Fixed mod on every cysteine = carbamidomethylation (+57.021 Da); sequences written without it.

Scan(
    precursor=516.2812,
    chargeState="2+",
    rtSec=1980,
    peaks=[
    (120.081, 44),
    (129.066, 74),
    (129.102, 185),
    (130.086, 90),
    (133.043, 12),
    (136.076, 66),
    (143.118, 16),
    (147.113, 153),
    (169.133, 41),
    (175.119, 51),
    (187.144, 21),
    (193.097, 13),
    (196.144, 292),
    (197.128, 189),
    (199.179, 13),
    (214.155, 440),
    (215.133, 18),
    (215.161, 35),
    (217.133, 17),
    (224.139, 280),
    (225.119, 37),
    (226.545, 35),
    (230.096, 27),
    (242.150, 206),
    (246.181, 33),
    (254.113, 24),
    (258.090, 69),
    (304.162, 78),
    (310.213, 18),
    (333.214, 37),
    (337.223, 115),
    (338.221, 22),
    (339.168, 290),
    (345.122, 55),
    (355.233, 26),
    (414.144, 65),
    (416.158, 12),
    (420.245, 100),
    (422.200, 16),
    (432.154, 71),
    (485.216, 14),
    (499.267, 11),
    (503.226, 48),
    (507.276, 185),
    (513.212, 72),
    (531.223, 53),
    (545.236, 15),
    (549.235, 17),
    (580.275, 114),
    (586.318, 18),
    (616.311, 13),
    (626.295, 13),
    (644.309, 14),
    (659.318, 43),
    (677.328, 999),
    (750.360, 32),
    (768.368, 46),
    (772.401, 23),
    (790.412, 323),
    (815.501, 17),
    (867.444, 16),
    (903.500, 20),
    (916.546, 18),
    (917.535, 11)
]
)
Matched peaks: 129.102 is y1-H2O; 130.086 is y1-NH3; 133.043 is Imm-C(cam); 147.113 is y1; 214.155 is a2; 224.139 is b2-H2O; 230.096 is PC-CO internal; 242.150 is b2; 246.181 is y2; 258.090 is PC internal; 333.214 is y3; 337.223 is b3-H2O; 339.168 is y6 2+; 345.122 is PCS internal; 355.233 is b3; 420.245 is y4; 432.154 is PCSS internal; 507.276 is p-H2O 2+; 531.223 is PCSSV internal; 580.275 is y5; 659.318 is y6-H2O; 677.328 is y6; 768.368 is b7-H2O; 772.401 is y7-H2O; 790.412 is y7; 867.444 is b8-H2O; 903.500 is y8
Candidate: QIIPCSSVK
Confidence in the match: very high, 99%
Chemical formula: C44H78N12O14S
Calculated mass: 1030.5481 Da
Bond coverage: 8 of 8
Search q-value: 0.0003

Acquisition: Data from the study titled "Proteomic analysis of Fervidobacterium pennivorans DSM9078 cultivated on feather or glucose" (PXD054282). Derived from Fervidobacterium pennivorans DSM 9078. Conditions of this sample: strain: DSM 9078; genome: CP003260. Proteolytic enzyme: trypsin. Instrument of acquisition: Orbitrap Exploris 480.